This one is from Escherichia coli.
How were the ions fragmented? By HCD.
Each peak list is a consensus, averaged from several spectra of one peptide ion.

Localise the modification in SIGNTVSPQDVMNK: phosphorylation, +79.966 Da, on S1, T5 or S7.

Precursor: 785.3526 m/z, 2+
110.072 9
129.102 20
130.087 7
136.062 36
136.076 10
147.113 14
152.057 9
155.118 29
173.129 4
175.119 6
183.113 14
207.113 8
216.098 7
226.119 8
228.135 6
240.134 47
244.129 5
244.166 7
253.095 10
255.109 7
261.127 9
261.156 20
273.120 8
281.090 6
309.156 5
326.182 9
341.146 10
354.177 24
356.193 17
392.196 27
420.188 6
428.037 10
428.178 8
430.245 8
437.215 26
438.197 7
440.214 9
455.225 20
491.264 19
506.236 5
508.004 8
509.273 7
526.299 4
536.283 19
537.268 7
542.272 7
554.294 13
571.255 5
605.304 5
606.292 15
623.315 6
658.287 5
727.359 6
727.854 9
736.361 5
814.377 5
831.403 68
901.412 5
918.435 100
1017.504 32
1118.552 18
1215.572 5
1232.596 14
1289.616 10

Take y10 at 1118.552, y11 at 1232.596 and y12 at 1289.616: this evidence fits S1 and not T5. The modification must be on S1, not on S7, to fit y8 at 918.435, y9 at 1017.504 and y10 at 1118.552. The position is S1, as in S[+79.9663]IGNTVSPQDVMNK.

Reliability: almost certain, 99%
Fragment annotation: 129.102: y1-H2O; 130.087: y1-NH3; 147.113: y1; 183.113: b2-H3PO4; 216.098: NT internal; 226.119: PQ internal; 240.134: b3-H3PO4; 244.129: y2-NH3; 253.095: a2; 255.109: GNT-H2O internal; 261.156: y2; 273.120: GNT internal; 281.090: b2; 341.146: PQD internal; 354.177: b4-H3PO4; 392.196: y3; 428.178: SPQD internal; 440.214: PQDV internal; 455.225: b5-H3PO4; 491.264: y4; 554.294: b6-H3PO4; 571.255: PQDVM internal; 606.292: y5; 736.361: precursor-H3PO4(2+); 814.377: y7-NH3; 831.403: y7; 901.412: y8-NH3; 918.435: y8; 1017.504: y9; 1118.552: y10; 1215.572: y11-NH3; 1232.596: y11; 1289.616: y12